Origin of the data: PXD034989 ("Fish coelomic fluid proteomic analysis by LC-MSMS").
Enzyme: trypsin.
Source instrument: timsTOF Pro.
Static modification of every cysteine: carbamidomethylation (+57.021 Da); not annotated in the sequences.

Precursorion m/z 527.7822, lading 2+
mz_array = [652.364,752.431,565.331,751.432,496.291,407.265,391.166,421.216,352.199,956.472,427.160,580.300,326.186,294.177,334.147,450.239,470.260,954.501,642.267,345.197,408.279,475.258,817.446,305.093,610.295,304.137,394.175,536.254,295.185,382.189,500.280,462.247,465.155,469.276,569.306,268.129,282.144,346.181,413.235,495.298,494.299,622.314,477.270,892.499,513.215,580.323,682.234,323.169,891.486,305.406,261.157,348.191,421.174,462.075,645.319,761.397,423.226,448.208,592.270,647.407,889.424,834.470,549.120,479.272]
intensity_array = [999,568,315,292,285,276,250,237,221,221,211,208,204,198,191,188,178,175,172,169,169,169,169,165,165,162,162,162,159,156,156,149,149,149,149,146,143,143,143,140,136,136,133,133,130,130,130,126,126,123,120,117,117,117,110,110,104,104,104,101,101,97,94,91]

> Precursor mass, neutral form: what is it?
M = (m/z − 1.00728) × 2 = 1053.550 Da.

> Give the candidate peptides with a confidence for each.
VGM(ox)VSASLFK (0.99)

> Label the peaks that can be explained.
294.177 (y2), 304.137 (b3), 348.191 (SLF internal), 391.166 (GM(ox)VS internal), 407.265 (y3), 477.270 (y4-NH3), 494.299 (y4), 565.331 (y5), 652.364 (y6), 751.432 (y7), 761.397 (b8), 834.470 (y8-CH4SO), 891.486 (y9-CH4SO)